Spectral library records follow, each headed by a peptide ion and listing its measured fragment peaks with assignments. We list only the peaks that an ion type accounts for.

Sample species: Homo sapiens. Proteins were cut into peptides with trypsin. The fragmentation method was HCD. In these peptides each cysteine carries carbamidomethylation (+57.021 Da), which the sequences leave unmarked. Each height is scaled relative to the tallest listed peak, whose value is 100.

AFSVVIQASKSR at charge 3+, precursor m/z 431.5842
mz=120.082 int=100 [immonium F]
mz=159.113 int=34 [internal-SV-28]
mz=175.120 int=9 [y1]
mz=185.166 int=41 [internal-VI-28]
mz=187.109 int=41 [internal-SV]
mz=191.119 int=88 [a2]
mz=199.145 int=8 [internal-VV]
mz=213.161 int=22 [internal-VI]
mz=219.114 int=24 [b2]
mz=286.177 int=32 [internal-SVV]
mz=329.686 int=9 [y6-18^2+]
mz=330.179 int=10 [y6-17^2+]
mz=338.691 int=13 [y6^2+]
mz=395.234 int=31 [y7^2+]
mz=444.769 int=44 [y8^2+]
mz=477.279 int=22 [y4]
mz=494.304 int=13 [y9^2+]
mz=537.820 int=48 [y10^2+]
mz=548.317 int=52 [y5]
mz=659.349 int=11 [y6-17]
mz=676.377 int=80 [y6]
mz=789.463 int=49 [y7]
mz=888.527 int=33 [y8]
Estimated confidence: 99%

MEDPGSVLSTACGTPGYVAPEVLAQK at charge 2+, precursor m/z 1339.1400
mz=224.102 int=10 [internal-PGS-18]
mz=227.102 int=19 [internal-PE]
mz=242.113 int=13 [internal-PGS]
mz=258.144 int=11 [y2-17]
mz=275.171 int=12 [y2]
mz=313.187 int=13 [internal-LAQ]
mz=326.170 int=16 [internal-PEV]
mz=341.182 int=25 [internal-PGSV]
mz=346.209 int=21 [y3]
mz=376.117 int=13 [b3]
mz=397.207 int=12 [internal-VAPE]
mz=439.255 int=13 [internal-PEVL]
mz=454.265 int=20 [internal-PGSVL]
mz=459.292 int=16 [y4]
mz=488.248 int=20 [internal-PGYVA]
mz=510.292 int=23 [internal-PEVLA]
mz=558.360 int=16 [y5]
mz=617.226 int=10 [b6]
mz=638.354 int=10 [internal-PEVLAQ]
mz=698.278 int=19 [b7-18]
mz=716.293 int=30 [b7]
mz=784.455 int=100 [y7]
mz=829.371 int=19 [b8]
mz=855.491 int=46 [y8]
mz=1271.698 int=55 [y12]
Estimated confidence: 99%

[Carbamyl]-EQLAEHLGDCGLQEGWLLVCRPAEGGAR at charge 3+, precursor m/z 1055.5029
mz=159.091 int=11 [immonium W]
mz=173.056 int=17 [b1]
mz=175.119 int=10 [y1]
mz=251.150 int=11 [internal-HL]
mz=258.108 int=13 [internal-QE]
mz=267.109 int=8 [internal-EH]
mz=301.114 int=81 [b2]
mz=360.199 int=33 [y4]
mz=397.172 int=14 [b3-17]
mz=414.198 int=49 [b3]
mz=451.230 int=9 [internal-LAEH]
mz=485.235 int=26 [b4]
mz=593.312 int=9 [y11^2+]
mz=614.280 int=8 [b5]
mz=657.332 int=16 [y7]
mz=751.338 int=24 [b6]
mz=771.404 int=21 [y14^2+]
mz=864.423 int=10 [b7]
mz=917.774 int=10 [y25^3+]
mz=956.430 int=15 [y9-17]
mz=985.008 int=16 [y18^2+]
mz=1049.830 int=13 [precursor-17^3+]
mz=1050.164 int=32 [precursor-17^3+ M+1]
mz=1065.022 int=60 [y19^2+]
mz=1122.528 int=10 [y20^2+]
mz=1123.038 int=15 [y20^2+ M+1]
mz=1142.541 int=9 [y21-17^2+]
mz=1151.046 int=100 [y21^2+]
mz=1207.590 int=49 [y22^2+]
mz=1276.119 int=36 [y23^2+]
mz=1332.136 int=9 [y24-17^2+]
mz=1340.638 int=27 [y24^2+]
mz=1376.158 int=29 [y25^2+]
Estimated confidence: 99%

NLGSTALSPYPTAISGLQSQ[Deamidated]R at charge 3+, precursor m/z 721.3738
mz=136.076 int=12 [immonium Y]
mz=200.139 int=42 [a2]
mz=201.124 int=22 [internal-LS]
mz=228.134 int=30 [b2]
mz=252.134 int=16 [internal-PTA-18]
mz=270.145 int=16 [internal-PTA]
mz=358.175 int=18 [internal-PYP]
mz=391.192 int=11 [y3]
mz=459.223 int=36 [internal-PYPT]
mz=519.252 int=15 [y4]
mz=579.811 int=28 [y11^2+]
mz=632.334 int=12 [y5]
mz=640.332 int=13 [b7-17]
mz=689.357 int=59 [y6]
mz=727.364 int=13 [b8-17]
mz=776.389 int=100 [y7]
mz=889.476 int=44 [y8]
mz=960.507 int=28 [y9]
mz=1004.506 int=18 [b10]
mz=1061.543 int=14 [y10]
mz=1140.595 int=12 [y11-18]
mz=1158.613 int=41 [y11]
Estimated confidence: 95%
Runners-up: NLGSTALSPYPTAISGLQ[Deamidated]SQR, probability 5%